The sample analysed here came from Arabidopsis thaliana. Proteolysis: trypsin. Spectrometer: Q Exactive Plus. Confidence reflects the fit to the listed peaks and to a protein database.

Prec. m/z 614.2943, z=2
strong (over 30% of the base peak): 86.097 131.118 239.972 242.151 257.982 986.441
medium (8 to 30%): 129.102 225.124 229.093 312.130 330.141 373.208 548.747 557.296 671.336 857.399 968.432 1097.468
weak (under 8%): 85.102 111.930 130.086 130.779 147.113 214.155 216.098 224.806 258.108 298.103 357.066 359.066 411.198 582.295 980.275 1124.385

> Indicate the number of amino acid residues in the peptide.
Peptide length = 11 residues.

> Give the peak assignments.
y1 +K at 147.113 | y3 +PE at 373.208 | y5 +PS at 557.296 | y6 +N at 671.336 | y8 +GE at 857.399 | y9 +E at 986.441 | b2 +LQ at 242.151 | y1-H2O at 129.102 | y1-NH3 at 130.086 | y9-H2O at 968.432 | y10-NH3 at 1097.468 | y10-H2O(2+) at 548.747 | b2-NH3 at 225.124 | a2 at 214.155 | int(QE) at 258.108 | imm. L/I at 86.097

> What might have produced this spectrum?
LQEGENPSPEK
Chance of being right: 99%
Lower-ranked matches: none found

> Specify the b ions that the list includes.
b2.

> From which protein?
Uncharacterized protein T13M11.5 (T13M11.5, Q9SYA5), residues 988 to 998 (other genes whose proteins hold it: 5).

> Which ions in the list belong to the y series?
y1, y3, y5, y6, y8 and y9.

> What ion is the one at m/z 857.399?
The signal at m/z 857.399 is annotated y8: the last 8 residues (GENPSPEK), charge 1+.